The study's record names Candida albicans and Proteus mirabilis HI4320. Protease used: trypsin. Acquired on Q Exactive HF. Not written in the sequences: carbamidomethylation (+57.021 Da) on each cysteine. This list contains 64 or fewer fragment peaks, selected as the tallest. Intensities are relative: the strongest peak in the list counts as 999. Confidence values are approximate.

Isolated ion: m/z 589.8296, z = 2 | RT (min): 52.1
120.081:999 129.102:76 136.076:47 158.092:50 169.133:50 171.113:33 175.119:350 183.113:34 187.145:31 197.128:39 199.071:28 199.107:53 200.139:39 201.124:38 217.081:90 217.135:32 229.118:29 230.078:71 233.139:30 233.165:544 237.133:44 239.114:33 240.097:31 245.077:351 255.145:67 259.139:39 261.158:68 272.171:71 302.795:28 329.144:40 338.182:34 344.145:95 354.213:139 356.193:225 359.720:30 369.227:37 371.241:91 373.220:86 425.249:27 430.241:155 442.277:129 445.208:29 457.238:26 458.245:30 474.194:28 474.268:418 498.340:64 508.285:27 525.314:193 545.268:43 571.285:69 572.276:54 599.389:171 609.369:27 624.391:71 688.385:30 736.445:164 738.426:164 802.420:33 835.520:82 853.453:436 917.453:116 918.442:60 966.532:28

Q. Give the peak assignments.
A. 158.092 y1-17, 175.119 y1, 217.081 a2, 245.077 b2, 255.145 y2-17, 272.171 y2, 338.182 internal-VHT, 344.145 b3, 359.720 y6-18^2, 498.340 y4, 599.389 y5, 736.445 y6, 835.520 y7

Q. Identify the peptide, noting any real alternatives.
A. DEVVHTLLPR (99%)
Probable co-eluting peptide: FIDNVM[Oxidation]APVR/2 at m/z 589.31, with 261.158 b2, 371.241 y3, 442.277 y4, 688.385 y6, 802.420 y7, 917.453 y8